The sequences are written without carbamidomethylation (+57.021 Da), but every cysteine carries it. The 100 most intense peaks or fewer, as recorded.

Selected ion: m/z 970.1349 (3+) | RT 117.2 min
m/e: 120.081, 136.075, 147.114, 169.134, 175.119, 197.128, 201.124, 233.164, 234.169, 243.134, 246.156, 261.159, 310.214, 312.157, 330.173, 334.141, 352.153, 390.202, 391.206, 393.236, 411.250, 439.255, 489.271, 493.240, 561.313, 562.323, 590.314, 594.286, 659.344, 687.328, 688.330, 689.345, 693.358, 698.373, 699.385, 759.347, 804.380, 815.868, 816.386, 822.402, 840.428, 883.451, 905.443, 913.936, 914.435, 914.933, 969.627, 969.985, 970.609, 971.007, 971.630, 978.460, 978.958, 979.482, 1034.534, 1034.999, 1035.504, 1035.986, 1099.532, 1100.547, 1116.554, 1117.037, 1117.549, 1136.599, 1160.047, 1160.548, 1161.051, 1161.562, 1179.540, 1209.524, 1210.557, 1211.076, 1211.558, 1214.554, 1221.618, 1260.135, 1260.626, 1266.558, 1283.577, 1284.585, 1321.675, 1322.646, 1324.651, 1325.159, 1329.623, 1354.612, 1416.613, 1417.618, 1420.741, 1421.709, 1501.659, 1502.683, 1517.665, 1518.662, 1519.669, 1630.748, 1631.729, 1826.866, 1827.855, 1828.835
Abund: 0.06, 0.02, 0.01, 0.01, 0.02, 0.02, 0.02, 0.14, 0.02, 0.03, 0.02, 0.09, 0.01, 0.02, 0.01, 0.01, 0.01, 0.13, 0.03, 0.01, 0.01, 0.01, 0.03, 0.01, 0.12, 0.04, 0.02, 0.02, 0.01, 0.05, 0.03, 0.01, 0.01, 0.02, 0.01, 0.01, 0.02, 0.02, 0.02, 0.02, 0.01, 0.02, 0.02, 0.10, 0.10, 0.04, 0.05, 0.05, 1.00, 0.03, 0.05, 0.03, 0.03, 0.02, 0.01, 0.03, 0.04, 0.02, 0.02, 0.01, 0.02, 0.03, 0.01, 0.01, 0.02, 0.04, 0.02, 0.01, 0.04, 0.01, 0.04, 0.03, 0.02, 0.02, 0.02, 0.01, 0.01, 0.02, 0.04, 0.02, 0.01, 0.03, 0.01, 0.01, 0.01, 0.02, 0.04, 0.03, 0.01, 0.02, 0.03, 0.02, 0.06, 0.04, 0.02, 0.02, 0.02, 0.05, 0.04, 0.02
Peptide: FIEVTSYLEPVITSDDTDNAHPAFAR [99%]
Modified residues: none | Molecular formula: C130H194N32O44 | Calculated monoisotopic mass: 2907.3927 Da | Precursor mass error: -3.4 ppm | Matched intensity: 47% | Backbone bonds with an ion: 17 of 25 | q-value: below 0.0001 | Order taken from the database: F1-I2, S6-Y7, P10-V11, S14-D15, T17-D18, N19-A20, P22-F24
Peak labels:
175.119 → y1
246.156 → y2
561.313 → y5
698.373 → y6
883.451 → y8
1099.532 → y10
1214.554 → y11
1416.613 → y13
1517.665 → y14
1630.748 → y15
815.868 → y15²⁺
1826.866 → y17
913.936 → y17²⁺
978.460 → y18²⁺
1034.999 → y19²⁺
1160.047 → y21²⁺
1210.557 → y22²⁺
261.159 → b2
390.202 → b3
489.271 → b4
590.314 → b5
659.344 → b6-H2O
822.402 → b7-H2O
233.164 → a2
562.323 → a5
169.134 → int(PV-CO)
197.128 → int(PV)
201.124 → int(VT)
243.134 → int(IE)
310.214 → int(PVI)
334.141 → int(TSY-H2O)
352.153 → int(TSY)
439.255 → int(LEPV)
120.081 → imm. F
136.075 → imm. Y
234.169 → a2+i
391.206 → b3+i
914.435 → y17²⁺+i
914.933 → y17²⁺+2i
978.958 → y18²⁺+i
1035.504 → y19²⁺+i
1160.548 → y21²⁺+i
1161.051 → y21²⁺+2i
1161.562 → y21²⁺+3i
1417.618 → y13+i
1518.662 → y14+i
1519.669 → y14+2i
1827.855 → y17+i

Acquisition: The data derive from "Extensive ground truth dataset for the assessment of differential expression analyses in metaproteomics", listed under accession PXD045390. The digesting enzyme was trypsin. Acquisition details: instrument Orbitrap Exploris 480, fragmentation HCD.